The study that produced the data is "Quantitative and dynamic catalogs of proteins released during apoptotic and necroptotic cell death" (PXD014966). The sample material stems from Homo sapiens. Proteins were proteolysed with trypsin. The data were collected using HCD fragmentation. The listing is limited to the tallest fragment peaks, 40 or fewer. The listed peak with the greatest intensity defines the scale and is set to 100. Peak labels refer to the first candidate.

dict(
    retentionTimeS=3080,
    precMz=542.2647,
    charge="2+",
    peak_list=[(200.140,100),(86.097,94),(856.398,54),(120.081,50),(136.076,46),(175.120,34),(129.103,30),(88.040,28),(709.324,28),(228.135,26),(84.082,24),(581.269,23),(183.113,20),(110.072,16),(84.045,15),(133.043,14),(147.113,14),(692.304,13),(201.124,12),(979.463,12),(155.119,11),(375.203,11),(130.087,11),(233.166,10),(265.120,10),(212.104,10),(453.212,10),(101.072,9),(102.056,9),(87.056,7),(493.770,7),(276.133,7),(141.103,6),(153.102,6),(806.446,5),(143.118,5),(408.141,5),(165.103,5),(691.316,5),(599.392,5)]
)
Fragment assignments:
175.120  y1 +R
453.212  y3 +YD
581.269  y4 +Q
709.324  y5 +Q
856.398  y6 +F
228.135  b2 +NL
375.203  b3 +F
691.316  y5-H2O
692.304  y5-NH3
87.056  a1
200.140  a2
276.133  int(FQ)
84.045  immonium Q-NH3
86.097  immonium L/I
88.040  immonium D
101.072  immonium Q
120.081  immonium F
136.076  immonium Y
Best candidate: NLFQQYDR
Estimated confidence: very strong, 99%
Mods: none | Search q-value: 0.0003 | Protein match: Peflin (PEF1, Q9UBV8) | Residues: 188-195